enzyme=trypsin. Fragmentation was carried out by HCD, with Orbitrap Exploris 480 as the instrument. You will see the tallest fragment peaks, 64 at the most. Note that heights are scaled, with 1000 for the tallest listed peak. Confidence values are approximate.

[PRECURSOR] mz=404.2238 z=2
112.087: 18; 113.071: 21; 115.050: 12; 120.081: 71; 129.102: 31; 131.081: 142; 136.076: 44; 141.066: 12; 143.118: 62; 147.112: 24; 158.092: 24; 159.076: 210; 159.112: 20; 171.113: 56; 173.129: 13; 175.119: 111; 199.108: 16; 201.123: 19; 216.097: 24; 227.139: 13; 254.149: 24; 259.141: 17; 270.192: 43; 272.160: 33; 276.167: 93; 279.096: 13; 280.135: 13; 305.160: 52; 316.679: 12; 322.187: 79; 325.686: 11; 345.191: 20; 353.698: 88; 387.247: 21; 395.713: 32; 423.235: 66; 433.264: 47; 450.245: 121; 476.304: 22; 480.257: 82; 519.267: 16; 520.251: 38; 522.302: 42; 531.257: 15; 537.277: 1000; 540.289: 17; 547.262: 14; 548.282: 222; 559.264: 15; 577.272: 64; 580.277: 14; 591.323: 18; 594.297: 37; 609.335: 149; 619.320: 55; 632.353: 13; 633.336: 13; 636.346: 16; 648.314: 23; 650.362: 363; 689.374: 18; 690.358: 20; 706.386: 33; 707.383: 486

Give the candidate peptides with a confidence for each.
TPSVTFR (prob. 99%)

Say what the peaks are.
112.09 -> R-NH3 immonium; 120.08 -> F immonium; 158.09 -> y1-NH3; 171.11 -> a2; 175.12 -> y1; 199.11 -> b2; 305.16 -> y2-NH3; 322.19 -> y2; 353.70 -> y6++; 395.71 -> precursor-NH3++; 423.24 -> y3; 522.30 -> y4; 591.32 -> y5-H2O; 609.34 -> y5; 706.39 -> y6
Looks chimeric with: RLYDANGFTR, charge 3, m/z 404.88; its peaks: 270.19 -> b2; 276.17 -> y2; 480.26 -> y4; 548.28 -> b4; 594.30 -> y5; 619.32 -> b5